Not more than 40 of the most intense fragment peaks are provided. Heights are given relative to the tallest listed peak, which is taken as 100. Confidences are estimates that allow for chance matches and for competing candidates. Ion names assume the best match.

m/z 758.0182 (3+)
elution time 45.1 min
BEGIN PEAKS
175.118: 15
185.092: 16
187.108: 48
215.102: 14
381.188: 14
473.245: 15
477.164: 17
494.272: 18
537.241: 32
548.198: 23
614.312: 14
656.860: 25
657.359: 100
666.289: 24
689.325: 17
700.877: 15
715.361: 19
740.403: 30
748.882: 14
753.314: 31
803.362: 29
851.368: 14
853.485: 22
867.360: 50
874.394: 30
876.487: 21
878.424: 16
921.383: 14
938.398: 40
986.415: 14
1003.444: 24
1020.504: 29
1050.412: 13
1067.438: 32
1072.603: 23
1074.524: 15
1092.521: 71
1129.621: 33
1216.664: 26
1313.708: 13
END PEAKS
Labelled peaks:
y1+ 175.118
a2+ 187.108
b2+ 215.102
y4-CH4SO+ 473.245
y4+ 537.241
y5+ 666.289
y6+ 753.314
y7-CH4SO+ 803.362
b7+ 851.368
y7+ 867.360
y8-CH4SO+ 874.394
y8-NH3+ 921.383
y8+ 938.398
y9-CH4SO+ 1003.444
y9-NH3+ 1050.412
y9+ 1067.438
b10-H2O+ 1074.524
b10+ 1092.521
Match: DVYTKEDLAGIEANSESM[+15.9949]QR, 99%
Modified residues: oxidation on M18 | Formula: C93H150N26O38S | Theoretical neutral mass: 2271.0325 Da | Precursor error: +0.1 ppm | Intensity explained: 50% | Cleavages seen: 10 of 19 | Measured neutral mass: 2271.033 Da | Order not fixed by the main ion series: D1-V2, Y3-D7, L8-G10, S17-Q19

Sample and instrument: Organism of origin: Maribacter sp. MAR_2009_72. Experimental condition: strain: MAR_2009_72 (DSM 29384); material: cells; medium: HaHa_100V with 0.3 g/L casamino acids; treatment: galactose; dose: 2 g/L; time: harvest at OD600 0.25. The digestion used trypsin. Fragment spectra were generated by HCD and measured on Q Exactive HF.